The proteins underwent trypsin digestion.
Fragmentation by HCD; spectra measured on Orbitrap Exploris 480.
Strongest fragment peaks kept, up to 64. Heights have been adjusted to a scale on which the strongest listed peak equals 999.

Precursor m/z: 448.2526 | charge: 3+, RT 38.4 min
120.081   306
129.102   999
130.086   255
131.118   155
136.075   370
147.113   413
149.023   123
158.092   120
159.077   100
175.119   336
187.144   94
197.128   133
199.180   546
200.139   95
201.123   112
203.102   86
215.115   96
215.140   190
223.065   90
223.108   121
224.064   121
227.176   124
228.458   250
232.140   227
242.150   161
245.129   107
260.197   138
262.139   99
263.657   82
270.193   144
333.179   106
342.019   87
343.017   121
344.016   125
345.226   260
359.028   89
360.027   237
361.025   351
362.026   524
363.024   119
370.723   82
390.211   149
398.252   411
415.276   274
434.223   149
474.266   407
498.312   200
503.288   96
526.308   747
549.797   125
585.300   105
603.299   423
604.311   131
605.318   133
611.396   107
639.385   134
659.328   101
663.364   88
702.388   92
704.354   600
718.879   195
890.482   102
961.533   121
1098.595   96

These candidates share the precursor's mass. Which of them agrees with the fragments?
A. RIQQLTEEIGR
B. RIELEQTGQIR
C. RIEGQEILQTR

A
Count the b and y ions that match: 12 for A, 3 for B and 2 for C.

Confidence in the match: very strong
Peak labels:
- y1-NH3, 158.092
- y1, 175.119
- y2-NH3, 215.115
- y2, 232.140
- b4^2+, 263.657
- b2, 270.193
- y3, 345.226
- b6^2+, 370.723
- b3, 398.252
- y4, 474.266
- a4, 498.312
- b4, 526.308
- y5-H2O, 585.300
- y5, 603.299
- a5, 611.396
- b5, 639.385
- y6, 704.354